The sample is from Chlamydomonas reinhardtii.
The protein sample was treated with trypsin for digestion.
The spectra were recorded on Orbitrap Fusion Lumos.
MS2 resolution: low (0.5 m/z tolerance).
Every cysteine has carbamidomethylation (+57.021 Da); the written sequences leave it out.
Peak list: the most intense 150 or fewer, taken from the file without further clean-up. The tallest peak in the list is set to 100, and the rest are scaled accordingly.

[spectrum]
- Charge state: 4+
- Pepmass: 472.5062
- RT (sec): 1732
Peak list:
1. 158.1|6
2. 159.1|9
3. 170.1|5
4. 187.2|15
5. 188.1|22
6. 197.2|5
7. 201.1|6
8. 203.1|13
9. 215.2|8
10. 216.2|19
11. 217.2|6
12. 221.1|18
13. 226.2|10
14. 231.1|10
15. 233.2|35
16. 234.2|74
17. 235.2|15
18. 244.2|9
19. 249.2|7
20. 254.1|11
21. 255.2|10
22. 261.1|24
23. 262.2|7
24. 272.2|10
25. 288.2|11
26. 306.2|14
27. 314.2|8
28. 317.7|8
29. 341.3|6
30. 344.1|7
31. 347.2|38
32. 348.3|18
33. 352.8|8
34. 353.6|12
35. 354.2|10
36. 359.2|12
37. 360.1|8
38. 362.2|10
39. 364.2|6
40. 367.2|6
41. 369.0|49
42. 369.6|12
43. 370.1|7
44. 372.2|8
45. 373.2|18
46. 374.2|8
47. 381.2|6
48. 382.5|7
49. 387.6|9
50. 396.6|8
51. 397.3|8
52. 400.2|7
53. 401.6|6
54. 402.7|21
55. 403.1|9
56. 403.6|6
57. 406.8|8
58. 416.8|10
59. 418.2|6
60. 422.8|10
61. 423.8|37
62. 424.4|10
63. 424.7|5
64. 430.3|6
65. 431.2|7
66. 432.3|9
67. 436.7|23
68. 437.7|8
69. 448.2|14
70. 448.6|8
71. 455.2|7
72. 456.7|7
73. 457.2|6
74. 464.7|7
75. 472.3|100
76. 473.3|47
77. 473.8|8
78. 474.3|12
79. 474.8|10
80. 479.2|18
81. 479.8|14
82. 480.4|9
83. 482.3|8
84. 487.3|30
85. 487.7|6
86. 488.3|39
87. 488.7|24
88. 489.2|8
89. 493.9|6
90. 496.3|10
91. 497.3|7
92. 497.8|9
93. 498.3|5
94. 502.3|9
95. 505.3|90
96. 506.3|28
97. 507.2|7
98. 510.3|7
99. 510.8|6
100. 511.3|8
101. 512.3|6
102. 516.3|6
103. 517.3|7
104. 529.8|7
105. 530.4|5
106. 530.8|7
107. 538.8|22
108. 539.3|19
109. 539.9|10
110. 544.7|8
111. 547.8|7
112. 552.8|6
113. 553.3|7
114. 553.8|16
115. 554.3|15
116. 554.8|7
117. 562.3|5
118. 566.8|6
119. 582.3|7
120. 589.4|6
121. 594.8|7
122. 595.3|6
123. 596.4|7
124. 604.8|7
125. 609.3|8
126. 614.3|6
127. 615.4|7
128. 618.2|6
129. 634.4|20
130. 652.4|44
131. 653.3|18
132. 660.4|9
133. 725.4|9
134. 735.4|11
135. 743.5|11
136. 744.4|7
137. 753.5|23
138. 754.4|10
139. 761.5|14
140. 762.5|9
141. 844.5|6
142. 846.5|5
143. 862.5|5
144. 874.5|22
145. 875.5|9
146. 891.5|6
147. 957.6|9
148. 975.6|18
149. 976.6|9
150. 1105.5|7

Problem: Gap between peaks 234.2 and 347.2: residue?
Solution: Observed 113.0, residue mass 113.1, matched to leucine or isoleucine (L/I).

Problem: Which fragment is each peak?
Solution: 234.2 -> y2 | 347.2 -> y3 | 448.2 -> y4 | 505.3 -> y5 | 652.4 -> y6 | 753.5 -> y7 | 261.1 -> b2 | 362.2 -> b3 | 874.5 -> b7 | 511.3 -> b8^2 | 216.2 -> y2-H2O | 430.3 -> y4-H2O | 487.3 -> y5-H2O | 488.3 -> y5-NH3 | 634.4 -> y6-H2O | 735.4 -> y7-H2O | 457.2 -> b4-H2O | 614.3 -> b5-NH3 | 233.2 -> a2 | 506.3 -> y5 isotope | 653.3 -> y6 isotope | 754.4 -> y7 isotope | 875.5 -> b7 isotope

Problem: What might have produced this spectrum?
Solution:
* METLRKDFITFGTLSK (confident)

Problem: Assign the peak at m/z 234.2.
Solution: m/z 234.2 is identified as y2, representing the last 2 residues (SK), charge 1+.

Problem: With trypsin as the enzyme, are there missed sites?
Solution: Uncut after R5 and K6; total 2.